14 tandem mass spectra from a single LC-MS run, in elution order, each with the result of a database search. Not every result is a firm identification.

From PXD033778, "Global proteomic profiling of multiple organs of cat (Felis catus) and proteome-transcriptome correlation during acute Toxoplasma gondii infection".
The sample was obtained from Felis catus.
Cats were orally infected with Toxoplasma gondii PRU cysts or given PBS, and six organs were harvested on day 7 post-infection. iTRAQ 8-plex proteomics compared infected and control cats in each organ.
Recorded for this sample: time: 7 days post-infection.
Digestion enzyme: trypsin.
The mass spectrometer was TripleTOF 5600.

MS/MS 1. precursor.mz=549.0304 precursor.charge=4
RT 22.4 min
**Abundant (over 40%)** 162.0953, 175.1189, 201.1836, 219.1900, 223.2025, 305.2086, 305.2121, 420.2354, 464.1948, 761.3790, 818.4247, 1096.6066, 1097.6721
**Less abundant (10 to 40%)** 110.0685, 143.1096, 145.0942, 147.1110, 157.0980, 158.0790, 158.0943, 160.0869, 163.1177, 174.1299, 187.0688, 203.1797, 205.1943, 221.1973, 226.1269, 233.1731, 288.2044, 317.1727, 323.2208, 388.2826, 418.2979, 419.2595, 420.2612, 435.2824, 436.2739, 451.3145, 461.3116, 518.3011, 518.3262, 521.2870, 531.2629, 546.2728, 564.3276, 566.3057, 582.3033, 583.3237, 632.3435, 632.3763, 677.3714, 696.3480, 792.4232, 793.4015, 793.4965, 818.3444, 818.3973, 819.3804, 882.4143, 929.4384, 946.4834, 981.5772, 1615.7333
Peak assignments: 175.1189: y1 +R, 288.2044: y2 +L, 582.3033: y4 +M[Oxidation]F, 696.3480: y5 +N, 882.4143: y7 +GE, 420.2354: b1 +[iTRAQ8plex]-D, 981.5772: b3 +EK[iTRAQ8plex], 1096.6066: b4 +D, 158.0943: y1-NH3, 531.2629: b2-H2O, 583.3237: b5-H2O++, 521.2870: a2, 677.3714: int. EK[iTRAQ8plex]D, 305.2121: whole tag
Possible sequences:
1) [iTRAQ8plex]-DEK[iTRAQ8plex]DSQGENM[Oxidation]FLR - very strong
Elemental formula: C78[13C]14H149N25[15N]2O32S; Explained intensity: 27%; Observed mass: 2192.092 Da

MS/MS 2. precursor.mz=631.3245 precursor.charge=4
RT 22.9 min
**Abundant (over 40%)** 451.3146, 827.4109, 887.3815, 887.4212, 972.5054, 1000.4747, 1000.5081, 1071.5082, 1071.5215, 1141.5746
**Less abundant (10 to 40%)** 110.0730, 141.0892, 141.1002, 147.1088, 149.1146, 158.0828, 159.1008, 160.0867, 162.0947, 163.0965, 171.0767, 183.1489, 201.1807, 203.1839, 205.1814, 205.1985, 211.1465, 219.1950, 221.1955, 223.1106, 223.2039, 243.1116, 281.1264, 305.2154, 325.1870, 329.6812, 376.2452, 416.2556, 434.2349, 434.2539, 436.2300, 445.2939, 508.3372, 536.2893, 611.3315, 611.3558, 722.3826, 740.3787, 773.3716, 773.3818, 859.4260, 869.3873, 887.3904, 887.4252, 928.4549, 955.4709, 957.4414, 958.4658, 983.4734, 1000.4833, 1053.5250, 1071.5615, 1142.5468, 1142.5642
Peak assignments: 451.3146: y1 +K[iTRAQ8plex], 611.3558: y2 +C[Carbamidomethyl], 740.3787: y3 +E, 827.4109: y4 +S, 928.4549: y5 +T, 434.2539: b1 +[iTRAQ8plex]-E, 329.6812: b3++ +HS, 773.3716: b4 +D, 887.4212: b5 +N, 1000.5081: b6 +L, 1071.5215: b7 +A, 1142.5642: b8 +A, 722.3826: y3-H2O, 869.3873: b5-H2O, 983.4734: b6-NH3, 1053.5250: b7-H2O, 972.5054: a6, 325.1870: int. PLN, 110.0730: immonium H
Possible sequences:
1) [iTRAQ8plex]-EHSDNLAAPLNQTSEC[Carbamidomethyl]K[iTRAQ8plex] - very strong
Elemental formula: C91[13C]14H172N30[15N]2O37S; Explained intensity: 38%; Observed mass: 2521.269 Da

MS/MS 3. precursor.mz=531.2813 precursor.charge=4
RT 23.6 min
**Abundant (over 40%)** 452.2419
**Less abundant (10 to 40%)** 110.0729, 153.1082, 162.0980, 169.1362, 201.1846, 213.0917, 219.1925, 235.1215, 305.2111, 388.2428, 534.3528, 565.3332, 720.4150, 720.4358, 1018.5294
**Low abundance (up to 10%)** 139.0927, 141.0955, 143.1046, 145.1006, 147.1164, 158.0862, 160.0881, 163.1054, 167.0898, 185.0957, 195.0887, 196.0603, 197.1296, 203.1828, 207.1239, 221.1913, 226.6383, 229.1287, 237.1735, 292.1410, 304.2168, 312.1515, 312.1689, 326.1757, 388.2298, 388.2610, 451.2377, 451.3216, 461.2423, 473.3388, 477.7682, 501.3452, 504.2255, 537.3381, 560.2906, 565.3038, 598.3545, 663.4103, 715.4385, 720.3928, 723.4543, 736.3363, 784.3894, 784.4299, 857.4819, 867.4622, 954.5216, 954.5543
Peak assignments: 451.3216: y1 +K[iTRAQ8plex], 598.3545: y2 +M[Oxidation], 461.2423: y5++ +HGE, 1018.5294: y6 +P, 565.3332: b2 +[iTRAQ8plex]-M[Oxidation]I, 534.3528: y2-CH4SO, 857.4819: y5-CH4SO, 537.3381: a2, 292.1410: int. PHG, 110.0729: immonium H, 305.2111: whole tag
Possible sequences:
1) [iTRAQ8plex]-M[Oxidation]IVDPVEPHGEM[Oxidation]K[iTRAQ8plex] - very strong
Elemental formula: C78[13C]14H152N22[15N]2O28S2; Explained intensity: 18%; Observed mass: 2121.096 Da

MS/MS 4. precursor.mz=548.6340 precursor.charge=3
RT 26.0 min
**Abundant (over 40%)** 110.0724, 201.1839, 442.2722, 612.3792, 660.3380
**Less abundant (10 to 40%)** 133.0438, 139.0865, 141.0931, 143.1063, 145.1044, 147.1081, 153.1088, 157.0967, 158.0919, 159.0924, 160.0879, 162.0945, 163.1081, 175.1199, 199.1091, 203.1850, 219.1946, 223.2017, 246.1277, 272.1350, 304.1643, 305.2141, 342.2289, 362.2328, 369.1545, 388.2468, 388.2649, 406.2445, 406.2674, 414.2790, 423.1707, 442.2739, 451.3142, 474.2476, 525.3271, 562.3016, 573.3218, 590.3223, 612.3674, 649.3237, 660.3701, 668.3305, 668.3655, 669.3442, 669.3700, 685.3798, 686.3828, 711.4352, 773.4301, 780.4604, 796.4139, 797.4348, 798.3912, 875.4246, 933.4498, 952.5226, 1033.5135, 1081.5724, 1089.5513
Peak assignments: 175.1199: y1 +R, 474.2476: y4 +ANN, 573.3218: y5 +V, 660.3380: y6 +S, 773.4301: y7 +I, 933.4498: y8 +C[Carbamidomethyl], 1089.5513: y10 +GV, 442.2722: b1 +[iTRAQ8plex]-H, 612.3792: b3 +LG, 711.4352: b4 +V, 158.0919: y1-NH3, 272.1350: y2-NH3, 669.3700: b10-H2O++, 414.2790: a1, 110.0724: immonium H, 133.0438: immonium C(cam), 305.2141: whole tag
Possible sequences:
1) [iTRAQ8plex]-HLGVC[Carbamidomethyl]ISVANNR - weak
2) [iTRAQ8plex]-HIGVC[Carbamidomethyl]ISVANNR - weak
The I/L forms fit the peaks equally well.
Observed mass: 1642.880 Da

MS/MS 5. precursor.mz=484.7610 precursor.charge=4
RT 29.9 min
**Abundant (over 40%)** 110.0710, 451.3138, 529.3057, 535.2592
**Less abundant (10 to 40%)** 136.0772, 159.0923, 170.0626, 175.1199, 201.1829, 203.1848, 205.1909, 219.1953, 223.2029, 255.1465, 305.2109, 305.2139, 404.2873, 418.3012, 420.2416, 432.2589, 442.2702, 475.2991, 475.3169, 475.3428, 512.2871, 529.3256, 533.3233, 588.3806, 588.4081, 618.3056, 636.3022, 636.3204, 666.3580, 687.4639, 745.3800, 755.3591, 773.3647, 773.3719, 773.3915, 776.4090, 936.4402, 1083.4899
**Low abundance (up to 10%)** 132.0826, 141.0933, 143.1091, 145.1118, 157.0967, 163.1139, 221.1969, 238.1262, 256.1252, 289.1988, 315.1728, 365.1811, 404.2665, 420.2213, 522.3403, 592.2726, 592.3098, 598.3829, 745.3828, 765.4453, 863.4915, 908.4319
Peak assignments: 451.3138: y1 +K[iTRAQ8plex], 420.2416: b1 +[iTRAQ8plex]-D, 535.2592: b2 +D, 636.3204: b3 +T, 773.3719: b4 +H, 936.4402: b5 +Y, 1083.4899: b6 +F, 618.3056: b3-H2O, 755.3591: b4-H2O, 745.3800: a4, 110.0710: immonium H, 136.0772: immonium Y, 305.2109: whole tag
Possible sequences:
1) [iTRAQ8plex]-DDTHYFVMTAK[iTRAQ8plex] - very strong
Elemental formula: C73[13C]14H134N20[15N]2O25S; Explained intensity: 36%; Observed mass: 1935.015 Da

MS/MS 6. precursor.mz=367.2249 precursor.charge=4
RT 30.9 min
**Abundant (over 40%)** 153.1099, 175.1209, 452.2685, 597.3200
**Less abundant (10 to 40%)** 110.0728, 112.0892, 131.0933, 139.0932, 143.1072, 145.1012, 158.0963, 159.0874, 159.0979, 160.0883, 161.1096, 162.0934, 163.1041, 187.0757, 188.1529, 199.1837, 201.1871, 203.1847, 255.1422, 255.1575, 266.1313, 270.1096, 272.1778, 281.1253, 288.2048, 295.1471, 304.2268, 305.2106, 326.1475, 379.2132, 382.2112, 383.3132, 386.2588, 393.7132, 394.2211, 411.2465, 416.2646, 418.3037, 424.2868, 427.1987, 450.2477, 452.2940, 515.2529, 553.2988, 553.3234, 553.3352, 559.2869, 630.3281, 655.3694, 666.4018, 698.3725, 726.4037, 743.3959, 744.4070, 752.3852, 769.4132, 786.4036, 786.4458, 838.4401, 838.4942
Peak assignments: 175.1209: y1 +R, 288.2048: y2 +I, 416.2646: y3 +Q, 553.3234: y4 +H, 666.4018: y5 +I, 838.4401: y7 +GD, 418.3037: b1 +[iTRAQ8plex]-L, 158.0963: y1-NH3, 382.2112: y6-H2O++, 110.0728: immonium H, 112.0892: immonium R-NH3
Possible sequences:
1) [iTRAQ8plex]-LLPGDIHQIR - strong
Elemental formula: C59[13C]7H112N19[15N]O17; Explained intensity: 18%; Observed mass: 1464.870 Da

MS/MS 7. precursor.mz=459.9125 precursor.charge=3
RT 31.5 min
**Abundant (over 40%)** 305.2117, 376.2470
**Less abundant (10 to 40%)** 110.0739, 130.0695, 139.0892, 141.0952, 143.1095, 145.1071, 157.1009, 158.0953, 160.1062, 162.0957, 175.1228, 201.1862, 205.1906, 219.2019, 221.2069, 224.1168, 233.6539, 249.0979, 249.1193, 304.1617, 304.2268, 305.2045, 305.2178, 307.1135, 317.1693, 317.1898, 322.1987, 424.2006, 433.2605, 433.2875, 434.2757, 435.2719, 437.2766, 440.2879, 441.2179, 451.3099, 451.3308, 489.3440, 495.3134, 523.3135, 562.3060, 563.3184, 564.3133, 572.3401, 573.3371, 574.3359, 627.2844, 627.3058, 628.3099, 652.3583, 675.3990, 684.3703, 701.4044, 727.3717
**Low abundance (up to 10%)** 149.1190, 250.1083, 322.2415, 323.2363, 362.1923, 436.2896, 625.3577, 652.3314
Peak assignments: 304.1617: y2 +ER, 441.2179: y3 +H, 627.3058: y4 +W, 376.2470: b1 +[iTRAQ8plex]-A, 523.3135: b2 +F, 652.3583: b3 +E, 158.0953: y1-NH3, 424.2006: y3-NH3, 495.3134: a2, 110.0739: immonium H, 305.2117: whole tag
Possible sequences:
1) [iTRAQ8plex]-AFEVWHER - very strong
Elemental formula: C57[13C]7H92N17[15N]O16; Explained intensity: 30%; Observed mass: 1376.716 Da

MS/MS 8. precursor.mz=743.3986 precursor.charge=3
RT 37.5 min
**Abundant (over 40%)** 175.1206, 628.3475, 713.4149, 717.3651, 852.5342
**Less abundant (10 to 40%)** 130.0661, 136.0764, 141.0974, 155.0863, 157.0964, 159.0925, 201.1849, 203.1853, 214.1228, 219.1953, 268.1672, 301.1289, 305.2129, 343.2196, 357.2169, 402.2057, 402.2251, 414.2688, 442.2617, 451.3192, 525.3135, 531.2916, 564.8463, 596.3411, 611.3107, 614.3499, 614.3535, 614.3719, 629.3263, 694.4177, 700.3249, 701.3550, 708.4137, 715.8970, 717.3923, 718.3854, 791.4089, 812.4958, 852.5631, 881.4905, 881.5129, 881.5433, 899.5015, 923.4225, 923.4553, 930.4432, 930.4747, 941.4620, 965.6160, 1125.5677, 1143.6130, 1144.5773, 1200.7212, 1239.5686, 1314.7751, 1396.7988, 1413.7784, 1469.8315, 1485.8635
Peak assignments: 175.1206: y1 +R, 717.3651: y6, 930.4747: y8 +NV, 1143.6130: y11 +GGV, 614.3535: b3 +[iTRAQ8plex]-HTA, 713.4149: b4 +V, 357.2169: b4++, 812.4958: b5 +V, 402.2057: y3-NH3, 1125.5677: y11-H2O, 525.3135: b2-H2O, 596.3411: b3-H2O, 881.5129: b6-H2O, 414.2688: a1, 301.1289: int. WGG, 159.0925: immonium W, 305.2129: whole tag
Possible sequences:
1) [iTRAQ8plex]-HTAVVSWGGVNVPNSPFR - strong
Elemental formula: C94[13C]7H154N29[15N]O27; Explained intensity: 31%; Observed mass: 2227.174 Da

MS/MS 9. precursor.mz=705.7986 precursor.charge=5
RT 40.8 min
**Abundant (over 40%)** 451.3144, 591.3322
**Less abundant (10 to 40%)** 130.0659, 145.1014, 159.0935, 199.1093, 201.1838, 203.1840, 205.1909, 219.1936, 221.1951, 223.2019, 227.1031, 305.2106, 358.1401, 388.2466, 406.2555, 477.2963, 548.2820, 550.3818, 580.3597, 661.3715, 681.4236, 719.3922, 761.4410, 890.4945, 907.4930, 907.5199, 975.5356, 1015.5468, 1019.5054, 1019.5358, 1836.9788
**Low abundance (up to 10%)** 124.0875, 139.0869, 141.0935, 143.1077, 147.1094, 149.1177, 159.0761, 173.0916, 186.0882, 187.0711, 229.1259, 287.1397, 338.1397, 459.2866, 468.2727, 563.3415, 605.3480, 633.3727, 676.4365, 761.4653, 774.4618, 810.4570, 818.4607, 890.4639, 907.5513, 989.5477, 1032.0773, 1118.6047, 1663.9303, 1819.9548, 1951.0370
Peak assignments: 451.3144: y1 +K[iTRAQ8plex], 550.3818: y2 +V, 681.4236: y3 +M, 810.4570: y4 +E, 907.5199: y5 +P, 406.2555: b1 +[iTRAQ8plex]-T, 477.2963: b2 +A, 591.3322: b3 +N, 761.4410: b5 +LG, 890.4945: b6 +E, 1019.5358: b7 +E, 1118.6047: b8 +V, 1836.9788: b12, 975.5356: b13++ +I, 1032.0773: b14++ +L, 459.2866: b2-H2O, 1819.9548: b12-NH3, 563.3415: a3, 159.0761: int. TG, 173.0916: int. AT, 186.0882: int. AN, 187.0711: int. GE, 227.1031: int. PE, 358.1401: int. PEM, 605.3480: int. K[iTRAQ8plex]GD, 719.3922: int. NK[iTRAQ8plex]GD, 305.2106: whole tag
Possible sequences:
1) [iTRAQ8plex]-TANLGEEVNK[iTRAQ8plex]GDILVVATGQPEMVK[iTRAQ8plex] - very strong
Elemental formula: C133[13C]21H262N39[15N]3O48S; Explained intensity: 57%; Observed mass: 3523.957 Da

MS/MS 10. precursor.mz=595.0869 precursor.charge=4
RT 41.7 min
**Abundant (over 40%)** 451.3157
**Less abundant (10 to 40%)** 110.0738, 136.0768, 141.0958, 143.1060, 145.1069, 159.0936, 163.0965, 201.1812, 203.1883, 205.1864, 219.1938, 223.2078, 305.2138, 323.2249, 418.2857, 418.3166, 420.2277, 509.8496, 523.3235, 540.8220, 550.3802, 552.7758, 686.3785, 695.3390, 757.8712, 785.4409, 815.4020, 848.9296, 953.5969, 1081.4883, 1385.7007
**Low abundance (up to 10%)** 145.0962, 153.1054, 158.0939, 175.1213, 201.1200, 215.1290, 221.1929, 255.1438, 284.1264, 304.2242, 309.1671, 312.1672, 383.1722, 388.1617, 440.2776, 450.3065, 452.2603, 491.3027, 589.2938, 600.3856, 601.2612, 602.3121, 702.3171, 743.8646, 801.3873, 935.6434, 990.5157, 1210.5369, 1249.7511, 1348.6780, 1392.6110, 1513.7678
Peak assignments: 451.3157: y1 +K[iTRAQ8plex], 550.3802: y2 +V, 523.3235: b2 +[iTRAQ8plex]-FA, 686.3785: b3 +Y, 785.4409: b4 +V, 1385.7007: b9, 757.8712: b10++ +E, 848.9296: b12-H2O++, 136.0768: immonium Y, 305.2138: whole tag
Possible sequences:
1) [iTRAQ8plex]-FAYVAEREDELSLVK[iTRAQ8plex] - very strong
Elemental formula: C94[13C]14H173N25[15N]2O32; Explained intensity: 31%; Observed mass: 2376.318 Da

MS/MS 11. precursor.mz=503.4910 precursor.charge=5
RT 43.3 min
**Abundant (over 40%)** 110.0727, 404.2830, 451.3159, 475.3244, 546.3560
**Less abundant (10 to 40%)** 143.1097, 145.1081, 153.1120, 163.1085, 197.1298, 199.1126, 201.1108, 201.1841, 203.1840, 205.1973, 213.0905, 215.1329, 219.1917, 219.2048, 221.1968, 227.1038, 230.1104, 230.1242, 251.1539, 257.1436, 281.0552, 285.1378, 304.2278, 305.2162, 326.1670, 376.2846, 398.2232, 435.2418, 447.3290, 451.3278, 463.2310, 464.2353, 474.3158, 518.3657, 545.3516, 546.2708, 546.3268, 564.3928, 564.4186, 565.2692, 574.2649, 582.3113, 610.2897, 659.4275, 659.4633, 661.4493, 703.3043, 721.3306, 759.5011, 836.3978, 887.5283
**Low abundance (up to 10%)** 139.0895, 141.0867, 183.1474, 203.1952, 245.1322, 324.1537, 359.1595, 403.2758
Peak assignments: 451.3159: y1 +K[iTRAQ8plex], 564.3928: y2 +L, 661.4493: y3 +P, 887.5283: y5 +PE, 404.2830: b1 +[iTRAQ8plex]-V, 475.3244: b2 +A, 546.3560: b3 +A, 659.4275: b4 +L, 376.2846: a1, 447.3290: a2, 518.3657: a3, 324.1537: int. PEP, 326.1670: int. PDI, 463.2310: int. PDIH, 110.0727: immonium H
Possible sequences:
1) [iTRAQ8plex]-VAALTQEPDIHFPEPLK[iTRAQ8plex] - strong
Elemental formula: C102[13C]14H185N27[15N]2O32; Explained intensity: 43%; Observed mass: 2512.419 Da

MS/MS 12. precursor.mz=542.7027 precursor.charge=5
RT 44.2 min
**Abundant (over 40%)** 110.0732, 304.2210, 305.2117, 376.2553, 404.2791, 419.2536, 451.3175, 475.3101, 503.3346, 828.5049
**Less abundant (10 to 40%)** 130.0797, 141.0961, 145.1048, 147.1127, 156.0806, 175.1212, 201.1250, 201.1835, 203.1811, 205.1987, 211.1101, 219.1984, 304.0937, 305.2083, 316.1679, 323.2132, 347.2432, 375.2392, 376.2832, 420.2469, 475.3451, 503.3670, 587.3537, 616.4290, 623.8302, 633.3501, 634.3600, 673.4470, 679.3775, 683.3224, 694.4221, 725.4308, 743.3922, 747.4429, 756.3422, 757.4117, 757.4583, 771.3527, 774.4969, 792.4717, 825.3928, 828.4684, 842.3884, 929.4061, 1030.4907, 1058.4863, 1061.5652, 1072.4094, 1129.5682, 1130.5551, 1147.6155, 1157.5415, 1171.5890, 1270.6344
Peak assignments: 175.1212: y1 +R, 587.3537: y5, 757.4583: y7 +GL, 828.5049: y8 +A, 1061.5652: y19++, 376.2553: b1 +[iTRAQ8plex]-A, 110.0732: immonium H
Possible sequences:
1) [iTRAQ8plex]-AVLSAEQLRDEEVHAGLGELLR - strong
Elemental formula: C110[13C]7H197N34[15N]O38; Explained intensity: 16%; Observed mass: 2708.477 Da

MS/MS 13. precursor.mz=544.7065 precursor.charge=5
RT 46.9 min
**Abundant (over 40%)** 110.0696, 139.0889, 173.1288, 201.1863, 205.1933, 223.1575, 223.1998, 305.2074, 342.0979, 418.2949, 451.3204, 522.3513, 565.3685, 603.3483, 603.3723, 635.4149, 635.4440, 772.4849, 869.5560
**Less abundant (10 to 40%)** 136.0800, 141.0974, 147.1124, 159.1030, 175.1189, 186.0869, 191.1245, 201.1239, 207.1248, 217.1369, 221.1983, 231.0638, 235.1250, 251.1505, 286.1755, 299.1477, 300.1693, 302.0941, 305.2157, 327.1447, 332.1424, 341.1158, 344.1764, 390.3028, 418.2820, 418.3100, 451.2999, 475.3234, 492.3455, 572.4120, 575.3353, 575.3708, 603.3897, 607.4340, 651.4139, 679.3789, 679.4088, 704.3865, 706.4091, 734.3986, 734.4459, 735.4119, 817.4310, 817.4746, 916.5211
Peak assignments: 451.3204: y1 +K[iTRAQ8plex], 522.3513: y2 +A, 635.4440: y3 +L, 772.4849: y4 +H, 869.5560: y5 +P, 418.2949: b1 +[iTRAQ8plex]-L, 475.3234: b2 +G, 603.3723: b3 +Q, 706.4091: y10-H2O++, 916.5211: b6-H2O, 390.3028: a1, 575.3708: a3, 110.0696: immonium H
Possible sequences:
1) [iTRAQ8plex]-LGQMLSIQDDAFINPHLAK[iTRAQ8plex] - strong
Elemental formula: C108[13C]14H199N31[15N]2O34S; Explained intensity: 29%; Observed mass: 2718.496 Da

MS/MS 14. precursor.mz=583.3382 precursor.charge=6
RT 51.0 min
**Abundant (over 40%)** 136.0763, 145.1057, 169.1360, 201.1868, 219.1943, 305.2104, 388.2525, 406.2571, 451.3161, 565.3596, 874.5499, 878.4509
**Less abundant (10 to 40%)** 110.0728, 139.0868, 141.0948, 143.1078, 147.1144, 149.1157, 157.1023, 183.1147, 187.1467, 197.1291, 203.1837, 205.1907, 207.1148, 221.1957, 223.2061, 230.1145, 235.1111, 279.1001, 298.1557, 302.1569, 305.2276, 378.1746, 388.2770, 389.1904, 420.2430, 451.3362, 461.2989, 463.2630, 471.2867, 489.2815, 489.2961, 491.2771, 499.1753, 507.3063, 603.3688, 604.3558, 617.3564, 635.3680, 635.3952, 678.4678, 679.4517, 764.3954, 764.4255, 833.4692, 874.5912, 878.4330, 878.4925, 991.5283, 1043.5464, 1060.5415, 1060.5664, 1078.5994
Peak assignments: 451.3161: y1 +K[iTRAQ8plex], 565.3596: y2 +N, 874.5499: y5 +PVL, 406.2571: b1 +[iTRAQ8plex]-T, 507.3063: b2 +T, 635.3680: b3 +Q, 764.3954: b4 +E, 878.4509: b5 +N, 991.5283: b6 +I, 489.2961: b2-H2O, 617.3564: b3-H2O, 1060.5664: b7-H2O, 136.0763: immonium Y, 305.2104: whole tag
Possible sequences:
1) [iTRAQ8plex]-TTQENISFATIYDVLSTK[iTRAQ8plex]PVLNK[iTRAQ8plex] - strong
Elemental formula: C137[13C]21H260N37[15N]3O47; Explained intensity: 33%; Observed mass: 3493.986 Da